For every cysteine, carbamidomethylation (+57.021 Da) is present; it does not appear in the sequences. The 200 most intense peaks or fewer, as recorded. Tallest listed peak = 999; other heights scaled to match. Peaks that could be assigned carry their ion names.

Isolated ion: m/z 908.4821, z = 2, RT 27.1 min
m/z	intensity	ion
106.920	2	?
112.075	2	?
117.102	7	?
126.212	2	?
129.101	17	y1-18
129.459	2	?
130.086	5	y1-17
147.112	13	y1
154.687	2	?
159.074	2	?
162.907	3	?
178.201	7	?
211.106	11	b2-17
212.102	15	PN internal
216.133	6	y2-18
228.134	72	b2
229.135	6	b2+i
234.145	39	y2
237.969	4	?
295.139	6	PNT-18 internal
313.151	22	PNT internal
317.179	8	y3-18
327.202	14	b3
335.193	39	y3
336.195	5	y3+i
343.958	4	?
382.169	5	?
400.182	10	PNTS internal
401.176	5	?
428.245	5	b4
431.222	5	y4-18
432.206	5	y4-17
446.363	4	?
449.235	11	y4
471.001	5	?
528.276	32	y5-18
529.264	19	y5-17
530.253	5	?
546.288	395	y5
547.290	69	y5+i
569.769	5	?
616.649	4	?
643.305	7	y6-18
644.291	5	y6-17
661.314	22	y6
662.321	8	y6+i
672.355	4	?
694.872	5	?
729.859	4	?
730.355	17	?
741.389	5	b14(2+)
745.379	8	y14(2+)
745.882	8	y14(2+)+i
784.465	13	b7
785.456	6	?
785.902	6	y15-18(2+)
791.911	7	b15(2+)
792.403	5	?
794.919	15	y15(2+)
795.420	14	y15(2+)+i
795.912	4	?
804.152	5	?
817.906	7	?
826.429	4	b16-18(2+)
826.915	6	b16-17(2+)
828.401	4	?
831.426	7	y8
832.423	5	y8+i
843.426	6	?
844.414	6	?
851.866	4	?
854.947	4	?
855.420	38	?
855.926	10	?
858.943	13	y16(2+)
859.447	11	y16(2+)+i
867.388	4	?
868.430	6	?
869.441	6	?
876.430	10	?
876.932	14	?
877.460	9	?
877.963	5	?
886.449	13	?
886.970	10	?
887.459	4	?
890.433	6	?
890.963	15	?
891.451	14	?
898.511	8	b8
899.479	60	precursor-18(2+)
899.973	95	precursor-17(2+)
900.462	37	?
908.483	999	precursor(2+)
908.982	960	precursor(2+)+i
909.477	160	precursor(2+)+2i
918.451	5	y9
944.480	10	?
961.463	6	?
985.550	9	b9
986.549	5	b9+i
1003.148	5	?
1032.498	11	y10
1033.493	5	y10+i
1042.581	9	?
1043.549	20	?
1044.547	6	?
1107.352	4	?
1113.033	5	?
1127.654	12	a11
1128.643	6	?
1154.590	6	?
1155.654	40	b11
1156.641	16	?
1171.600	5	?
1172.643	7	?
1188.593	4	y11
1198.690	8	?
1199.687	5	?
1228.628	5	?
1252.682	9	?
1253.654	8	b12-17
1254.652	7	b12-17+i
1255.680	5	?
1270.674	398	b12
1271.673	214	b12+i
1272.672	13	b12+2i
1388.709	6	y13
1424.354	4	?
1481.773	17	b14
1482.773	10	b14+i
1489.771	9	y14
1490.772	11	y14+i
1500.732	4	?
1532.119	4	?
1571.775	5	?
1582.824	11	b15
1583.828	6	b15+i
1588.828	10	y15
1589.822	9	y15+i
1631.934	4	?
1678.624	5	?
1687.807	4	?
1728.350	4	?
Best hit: VQVTSLRNSGLDPNTSK, probability 0.99
PTMs: none
Chemical formula: C75H130N24O28
Monoisotopic mass: 1814.9486 Da
Error: +0.6 ppm
Backbone bonds with an ion: 14 of 16
Precursor neutral mass: 1814.950 Da
Residues whose order the peaks leave open: S5-L6, G10-L11

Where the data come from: Recorded for this sample: run type: standard. The fragmentation method was HCD. Source: synthetic peptides.